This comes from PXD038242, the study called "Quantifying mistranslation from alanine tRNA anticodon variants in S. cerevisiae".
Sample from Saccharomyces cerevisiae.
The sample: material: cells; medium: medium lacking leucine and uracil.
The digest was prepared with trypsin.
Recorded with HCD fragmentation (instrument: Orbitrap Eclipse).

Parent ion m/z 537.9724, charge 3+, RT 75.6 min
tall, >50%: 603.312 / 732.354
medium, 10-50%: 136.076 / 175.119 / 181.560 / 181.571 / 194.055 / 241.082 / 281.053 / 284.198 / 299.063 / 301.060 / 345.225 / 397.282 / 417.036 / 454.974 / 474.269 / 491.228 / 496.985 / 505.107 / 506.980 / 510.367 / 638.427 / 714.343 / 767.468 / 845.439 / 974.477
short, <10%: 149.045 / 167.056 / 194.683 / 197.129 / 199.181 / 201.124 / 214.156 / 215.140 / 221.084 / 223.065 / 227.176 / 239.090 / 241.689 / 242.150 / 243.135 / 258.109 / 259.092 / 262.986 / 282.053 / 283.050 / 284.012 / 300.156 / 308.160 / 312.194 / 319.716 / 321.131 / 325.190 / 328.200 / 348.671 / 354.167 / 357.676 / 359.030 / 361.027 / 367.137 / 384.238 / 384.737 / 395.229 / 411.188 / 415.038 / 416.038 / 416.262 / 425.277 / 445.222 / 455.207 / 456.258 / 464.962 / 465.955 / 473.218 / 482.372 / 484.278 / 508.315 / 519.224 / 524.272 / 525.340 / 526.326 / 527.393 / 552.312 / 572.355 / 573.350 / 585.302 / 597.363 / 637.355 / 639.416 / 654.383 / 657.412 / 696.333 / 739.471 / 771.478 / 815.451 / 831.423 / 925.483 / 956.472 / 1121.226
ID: LK(ac)LLQELEEEK(ac)R
Confidence: 80%
Other candidates: (ac)-LKLLQELEEEK(ac)R (5%)
Protein match: Stress response protein NST1 (NST1, P53935) | Location: 625-636 | Measured neutral mass: 1610.895 Da
Fragment annotation under the best match:
- 732.354: y(5)
- 603.312: y(4)
- 397.282: b(3)
- 284.198: b(2)
- 767.468: b(6)
- 714.343: y(5)-H2O
- 510.367: b(4)
- 345.225: y(2)
- 474.269: y(3)
- 175.119: y(1)
- 845.439: y(6)
- 241.082: internal EE-H2O
- 638.427: b(5)
- 974.477: y(7)
- 585.302: y(4)-H2O
- 243.135: internal EL
- 484.278: internal LLQE
- 215.140: internal EL-CO
- 242.150: internal LQ
- 300.156: internal EK(ac)
- 739.471: a(6)
- 357.676: y(5)-H2O++
- 319.716: b(5)++
- 258.109: internal QE
- 456.258: y(3)-H2O
- 199.181: internal LL-CO
- 384.238: b(6)++
- 956.472: y(7)-H2O
- 328.200: y(2)-NH3
- 259.092: internal EE
- 525.340: internal K(ac)LLQ
- 482.372: a(4)
- 227.176: internal LL
- 214.156: internal LQ-CO